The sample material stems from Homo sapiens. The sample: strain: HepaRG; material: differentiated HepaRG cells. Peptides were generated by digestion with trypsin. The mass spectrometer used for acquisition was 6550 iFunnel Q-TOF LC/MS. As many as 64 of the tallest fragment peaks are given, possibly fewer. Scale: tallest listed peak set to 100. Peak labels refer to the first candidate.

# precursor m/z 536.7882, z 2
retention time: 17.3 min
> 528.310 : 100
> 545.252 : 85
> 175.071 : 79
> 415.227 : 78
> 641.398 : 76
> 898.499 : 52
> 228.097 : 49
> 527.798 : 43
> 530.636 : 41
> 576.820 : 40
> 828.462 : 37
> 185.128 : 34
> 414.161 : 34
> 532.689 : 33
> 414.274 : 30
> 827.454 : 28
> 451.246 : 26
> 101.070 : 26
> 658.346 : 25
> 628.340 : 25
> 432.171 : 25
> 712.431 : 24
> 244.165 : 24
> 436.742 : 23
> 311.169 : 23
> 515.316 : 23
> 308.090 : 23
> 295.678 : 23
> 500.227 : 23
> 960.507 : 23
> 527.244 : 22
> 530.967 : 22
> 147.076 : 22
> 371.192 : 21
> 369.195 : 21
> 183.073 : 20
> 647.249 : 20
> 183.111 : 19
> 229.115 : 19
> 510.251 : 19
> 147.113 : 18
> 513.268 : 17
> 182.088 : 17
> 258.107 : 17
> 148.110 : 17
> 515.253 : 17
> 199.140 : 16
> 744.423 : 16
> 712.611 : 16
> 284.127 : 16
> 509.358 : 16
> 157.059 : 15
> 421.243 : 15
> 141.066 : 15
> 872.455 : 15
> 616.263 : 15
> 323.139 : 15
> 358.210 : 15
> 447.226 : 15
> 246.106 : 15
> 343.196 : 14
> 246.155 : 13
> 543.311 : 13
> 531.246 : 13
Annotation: 147.076 [a2] | 147.113 [y1] | 157.059 [b2-H2O] | 175.071 [b2] | 185.128 [internal AI] | 228.097 [b3-H2O] | 244.165 [y2] | 246.106 [b3] | 258.107 [internal ADA] | 358.210 [y3] | 371.192 [internal ADAI] | 414.161 [b5-H2O] | 415.227 [y4] | 432.171 [b5] | 527.244 [b6-H2O] | 528.310 [y5] | 545.252 [b6] | 641.398 [y6] | 658.346 [b7] | 712.431 [y7] | 827.454 [y8] | 898.499 [y9]
Peptide call: SSADAILGNPK (90%)
Modified residues: none; Formula: C45H77N13O17; Monoisotopic mass: 1071.5560 Da; Precursor error: +5.4 ppm; Intensity explained: 49%; Source protein: Hemoglobin fetal subunit beta (P02081); Protein positions: 48-58; Organism: Bos taurus; Measured neutral mass: 1071.562 Da; Residues whose order the peaks leave open: none